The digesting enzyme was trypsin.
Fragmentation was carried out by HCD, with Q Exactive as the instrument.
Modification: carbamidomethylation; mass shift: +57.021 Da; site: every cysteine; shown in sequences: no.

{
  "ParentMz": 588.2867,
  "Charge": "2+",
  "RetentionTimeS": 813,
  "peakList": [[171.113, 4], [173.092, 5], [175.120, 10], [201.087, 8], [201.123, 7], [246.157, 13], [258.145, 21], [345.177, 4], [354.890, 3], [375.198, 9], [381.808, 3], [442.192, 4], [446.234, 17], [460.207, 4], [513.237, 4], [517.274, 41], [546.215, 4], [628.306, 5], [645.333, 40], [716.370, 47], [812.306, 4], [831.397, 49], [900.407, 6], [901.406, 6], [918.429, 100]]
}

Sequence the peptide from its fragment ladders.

A precursor at m/z 588.2867 with charge 2+ means a neutral mass of 1174.559 Da.

y series, read from the C-terminus, starting from water plus a proton (19.018):
y1 175.120: +156.102 = R
y2 246.157: +71.037 = A
y3 375.198: +129.041 = a mass that would fit E
y4 446.234: +71.036 = A
y5 517.274: +71.040 = A
y6 645.333: +128.059 = Q
y7 716.370: +71.037 = A
y8 831.397: +115.027 = D
y9 918.429: +87.032 = S
Interval from the last y ion to the full peptide (MH+): 257.14 = a gap consistent with E + K, or R + T

b series read N-terminus first; origin at a proton (1.007):
b? 258.145: +257.138 = a gap consistent with E + K, or R + T
b? 345.177: +87.032 = S
b? 460.207: +115.030 = D

Reading, N- to C-terminus: <gap 257.138>SDAQAA<gap 129.041>AR (unresolved stretches are given as masses).

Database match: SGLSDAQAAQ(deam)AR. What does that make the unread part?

SGL weighs 257.138, for the gap of 257.138.
Q(deam) weighs 129.043, for the gap of 129.041.
Peptide mass: 1174.558 Da (calculated).

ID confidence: very strong
Ions assigned: {"internal-GL": 171.113, "internal-AQ(deam)-CO": 173.092, "y1": 175.120, "internal-AQ(deam)": 201.087, "internal-LS": 201.123, "y2": 246.157, "b3": 258.145, "b4": 345.177, "y3": 375.198, "b5-H2O": 442.192, "y4": 446.234, "b5": 460.207, "y5": 517.274, "y6-NH3": 628.306, "y6": 645.333, "y7": 716.370, "y8": 831.397, "y9-NH3": 901.406, "y9": 918.429}